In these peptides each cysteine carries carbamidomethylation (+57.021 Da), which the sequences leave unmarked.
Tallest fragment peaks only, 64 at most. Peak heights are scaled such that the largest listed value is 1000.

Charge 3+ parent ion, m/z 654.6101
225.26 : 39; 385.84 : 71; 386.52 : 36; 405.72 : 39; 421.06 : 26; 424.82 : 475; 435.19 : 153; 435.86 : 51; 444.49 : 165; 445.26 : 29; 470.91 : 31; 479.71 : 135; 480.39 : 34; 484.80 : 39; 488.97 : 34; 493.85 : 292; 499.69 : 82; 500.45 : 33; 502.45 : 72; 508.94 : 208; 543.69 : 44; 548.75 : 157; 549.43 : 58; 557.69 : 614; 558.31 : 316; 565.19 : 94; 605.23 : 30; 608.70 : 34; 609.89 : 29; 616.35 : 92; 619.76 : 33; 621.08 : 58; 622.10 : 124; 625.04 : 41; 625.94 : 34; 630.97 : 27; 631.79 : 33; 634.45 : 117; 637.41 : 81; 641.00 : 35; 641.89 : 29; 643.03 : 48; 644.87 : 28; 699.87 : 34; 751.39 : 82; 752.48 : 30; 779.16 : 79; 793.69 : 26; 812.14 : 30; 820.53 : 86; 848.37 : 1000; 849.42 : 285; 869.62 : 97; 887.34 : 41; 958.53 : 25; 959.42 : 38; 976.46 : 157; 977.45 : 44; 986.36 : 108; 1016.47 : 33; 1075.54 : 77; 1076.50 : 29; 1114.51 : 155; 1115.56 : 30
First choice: SHT[Phospho]TGHSVVQPGECTER
Match confidence: 45%
Next best: SHTT[Phospho]GHSVVQPGECTER, 25%; SHTTGHS[Phospho]VVQPGECTER, 15%; S[Phospho]HTTGHSVVQPGECTER, 15%
Peak identities (top candidate):
225.26 : 39 <b2>; 385.84 : 71 <?>; 386.52 : 36 <?>; 405.72 : 39 <?>; 421.06 : 26 <?>; 424.82 : 475 <y7^2>; 435.19 : 153 <b8-H2O^2>; 435.86 : 51 <?>; 444.49 : 165 <b8^2>; 445.26 : 29 <?>; 470.91 : 31 <?>; 479.71 : 135 <y8-H2O^2>; 480.39 : 34 <?>; 484.80 : 39 <?>; 488.97 : 34 <y8^2>; 493.85 : 292 <b9^2>; 499.69 : 82 <?>; 500.45 : 33 <?>; 502.45 : 72 <?>; 508.94 : 208 <b10-H3PO4^2>; 543.69 : 44 <?>; 548.75 : 157 <b10-H2O^2>; 549.43 : 58 <?>; 557.69 : 614 <b10^2>; 558.31 : 316 <?>; 565.19 : 94 <y4>; 605.23 : 30 <?>; 608.70 : 34 <?>; 609.89 : 29 <?>; 616.35 : 92 <?>; 619.76 : 33 <?>; 621.08 : 58 <?>; 622.10 : 124 <p-H3PO4^3>; 625.04 : 41 <?>; 625.94 : 34 <?>; 630.97 : 27 <?>; 631.79 : 33 <?>; 634.45 : 117 <?>; 637.41 : 81 <?>; 641.00 : 35 <?>; 641.89 : 29 <?>; 643.03 : 48 <?>; 644.87 : 28 <?>; 699.87 : 34 <?>; 751.39 : 82 <y6>; 752.48 : 30 <y6 M+1>; 779.16 : 79 <?>; 793.69 : 26 <?>; 812.14 : 30 <?>; 820.53 : 86 <y15-H3PO4^2>; 848.37 : 1000 <y7>; 849.42 : 285 <y7 M+1>; 869.62 : 97 <y15^2>; 887.34 : 41 <b8>; 958.53 : 25 <?>; 959.42 : 38 <y8-NH3>; 976.46 : 157 <y8>; 977.45 : 44 <y8 M+1>; 986.36 : 108 <b9>; 1016.47 : 33 <b10-H3PO4>; 1075.54 : 77 <y9>; 1076.50 : 29 <y9 M+1>; 1114.51 : 155 <b10>; 1115.56 : 30 <b10 M+1>

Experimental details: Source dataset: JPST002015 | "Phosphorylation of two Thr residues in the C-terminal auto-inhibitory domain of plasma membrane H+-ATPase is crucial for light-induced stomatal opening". The sample under study is from Arabidopsis thaliana. The sample: material: guard cell protoplasts; extract: phosphopeptides (HAMMOC enrichment). Enzymatic digestion was performed using trypsin. Measured on LTQ Orbitrap. The fragment scans are low resolution (about ±0.5 m/z).